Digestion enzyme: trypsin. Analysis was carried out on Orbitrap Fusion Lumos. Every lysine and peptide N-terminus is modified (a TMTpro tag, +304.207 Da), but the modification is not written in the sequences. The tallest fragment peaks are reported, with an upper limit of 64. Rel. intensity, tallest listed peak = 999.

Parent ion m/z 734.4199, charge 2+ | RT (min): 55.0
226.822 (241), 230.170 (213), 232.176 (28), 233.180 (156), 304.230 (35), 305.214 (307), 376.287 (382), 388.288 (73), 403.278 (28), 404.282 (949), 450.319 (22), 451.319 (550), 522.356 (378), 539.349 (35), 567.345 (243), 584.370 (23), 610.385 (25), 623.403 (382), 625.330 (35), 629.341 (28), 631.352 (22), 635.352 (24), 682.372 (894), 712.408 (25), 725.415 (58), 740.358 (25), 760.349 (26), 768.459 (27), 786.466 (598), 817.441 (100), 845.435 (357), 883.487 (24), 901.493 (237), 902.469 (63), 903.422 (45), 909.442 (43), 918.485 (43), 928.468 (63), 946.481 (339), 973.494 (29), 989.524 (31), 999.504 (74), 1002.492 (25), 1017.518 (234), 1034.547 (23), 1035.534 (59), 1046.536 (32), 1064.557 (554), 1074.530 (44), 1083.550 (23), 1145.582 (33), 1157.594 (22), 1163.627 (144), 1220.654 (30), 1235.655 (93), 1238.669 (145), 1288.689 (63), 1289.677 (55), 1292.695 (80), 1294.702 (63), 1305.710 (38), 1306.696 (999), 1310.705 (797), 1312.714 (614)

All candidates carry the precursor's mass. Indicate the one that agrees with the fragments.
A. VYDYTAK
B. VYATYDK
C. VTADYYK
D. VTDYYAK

Answer: A (VYDYTAK).

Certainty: 99%
Peak assignments:
m/z 404.282: b1
m/z 682.372: b3
m/z 786.466: y4
m/z 1064.557: y6
m/z 451.319: y1
m/z 376.287: a1
m/z 623.403: y3
m/z 522.356: y2
m/z 845.435: b4
m/z 946.481: b5
m/z 305.214: cleaved tag
m/z 567.345: b2
m/z 901.493: y5
m/z 1017.518: b6
m/z 817.441: a4
m/z 999.504: b6-H2O
m/z 928.468: b5-H2O
m/z 725.415: precursor-H2O²⁺
m/z 918.485: a5
m/z 539.349: a2
m/z 989.524: a6
m/z 768.459: y4-H2O
m/z 883.487: y5-H2O